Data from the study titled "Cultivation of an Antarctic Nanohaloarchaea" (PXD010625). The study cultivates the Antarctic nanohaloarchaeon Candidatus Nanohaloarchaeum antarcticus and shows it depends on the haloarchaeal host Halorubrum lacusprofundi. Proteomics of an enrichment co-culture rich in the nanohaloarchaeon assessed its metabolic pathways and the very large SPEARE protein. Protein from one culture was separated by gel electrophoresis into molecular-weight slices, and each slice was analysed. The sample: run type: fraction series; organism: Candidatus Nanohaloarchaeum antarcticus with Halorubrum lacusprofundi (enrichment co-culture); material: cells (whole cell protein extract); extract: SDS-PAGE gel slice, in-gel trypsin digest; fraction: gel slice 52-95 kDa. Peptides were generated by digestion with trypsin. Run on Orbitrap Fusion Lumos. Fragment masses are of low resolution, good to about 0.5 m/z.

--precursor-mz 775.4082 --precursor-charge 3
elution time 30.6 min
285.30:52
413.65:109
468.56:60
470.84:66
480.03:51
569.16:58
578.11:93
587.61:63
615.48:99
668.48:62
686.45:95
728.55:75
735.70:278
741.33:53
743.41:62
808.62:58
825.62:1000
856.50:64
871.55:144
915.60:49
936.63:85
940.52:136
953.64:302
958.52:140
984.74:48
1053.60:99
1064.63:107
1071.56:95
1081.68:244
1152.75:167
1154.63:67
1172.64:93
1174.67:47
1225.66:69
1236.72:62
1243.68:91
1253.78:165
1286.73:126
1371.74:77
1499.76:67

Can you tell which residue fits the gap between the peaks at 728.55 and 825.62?
Observed difference: 97.07. Matching residue: proline (P). Residue mass: 97.05.

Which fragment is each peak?
285.30 is b2; 413.65 is y7(2+); 480.03 is b9(2+); 578.11 is b11-H2O(2+); 615.48 is y5; 668.48 is b6-H2O; 686.45 is b6 or b13(2+); 728.55 is y6; 743.41 is b7; 808.62 is y7-NH3; 825.62 is y7; 871.55 is b8; 936.63 is y8-NH3; 940.52 is b9-H2O; 953.64 is y8; 958.52 is b9; 1053.60 is b10-H2O; 1064.63 is y9-NH3; 1071.56 is b10; 1081.68 is y9; 1152.75 is y10; 1154.63 is b11-H2O; 1172.64 is b11; 1225.66 is b12-H2O; 1236.72 is y11-NH3; 1243.68 is b12; 1253.78 is y11; 1371.74 is b13; 1499.76 is b14

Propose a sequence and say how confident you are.
- FHTQTAGQSLTAQQPLNNIVR: 99%

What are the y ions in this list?
y5, y6, y7, y8, y9, y10 and y11.

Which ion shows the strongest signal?
It is y7 at m/z 825.62: the last 7 residues (PLNNIVR), charge 1+.